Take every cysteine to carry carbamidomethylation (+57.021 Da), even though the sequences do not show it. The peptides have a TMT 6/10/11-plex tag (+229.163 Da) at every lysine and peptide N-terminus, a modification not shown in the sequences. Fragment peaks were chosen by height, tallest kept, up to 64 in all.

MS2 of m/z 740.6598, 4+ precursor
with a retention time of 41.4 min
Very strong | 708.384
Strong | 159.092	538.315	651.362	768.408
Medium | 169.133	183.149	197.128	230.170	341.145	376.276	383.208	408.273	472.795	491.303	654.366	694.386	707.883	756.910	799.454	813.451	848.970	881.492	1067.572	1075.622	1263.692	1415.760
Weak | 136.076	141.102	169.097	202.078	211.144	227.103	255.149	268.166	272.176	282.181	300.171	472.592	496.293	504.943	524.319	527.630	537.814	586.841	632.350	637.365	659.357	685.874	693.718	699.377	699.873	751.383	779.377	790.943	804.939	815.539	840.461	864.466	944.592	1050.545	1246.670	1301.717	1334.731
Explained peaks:
136.076: Y immonium
141.102: int. AP-CO
159.092: W immonium
169.097: int. AP
169.133: int. PV-CO
183.149: int. PI-CO
197.128: int. PV
211.144: int. PI
227.103: int. PE
230.170: cleaved tag
268.166: int. APV
272.176: int. WL-CO
282.181: int. PIA
300.171: int. WL
341.145: int. PEN
376.276: y1
383.208: int. PVW
408.273: b3^2+
472.795: b4^2+
491.303: y2
496.293: int. PVWL
538.315: b5^2+
586.841: b6^2+
632.350: y8^2+
651.362: b7^2+
654.366: y3
659.357: y9-NH3^2+
699.377: b8-H2O^2+
699.873: b8-NH3^2+
708.384: b8^2+
751.383: y4-NH3
756.910: b9^2+
768.408: y4
804.939: b10-NH3^2+
813.451: b10^2+
815.539: b3
840.461: b11-NH3^2+
848.970: b11^2+
864.466: y5-NH3
881.492: y5
1050.545: y6-NH3
1067.572: y6
1075.622: b5
1246.670: y8-NH3
1263.692: y8
1301.717: b7
1334.731: y9
1415.760: b8
Peptide call: KIDEMPENPIAPVWLNYDK
How sure: 0.99
Competing matches: none in contention
Mods: only the fixed ones; Elemental formula: C128[13C]12H218N27[15N]3O37S; Precursor error: -1.1 ppm; Intensity explained: 90%; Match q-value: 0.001; Precursor neutral mass: 2958.610 Da; Residues whose order the peaks leave open: K1-D3, P12-V13

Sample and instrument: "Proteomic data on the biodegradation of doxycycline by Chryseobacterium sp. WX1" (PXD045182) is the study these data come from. The sample material stems from Chryseobacterium sp. P567. Experimental condition: strain: WX1; material: cells; time: 24 h; medium: doxycycline degradation medium. Protein digestion was performed with trypsin. The instrument was Orbitrap Exploris 480, and the fragmentation method was HCD.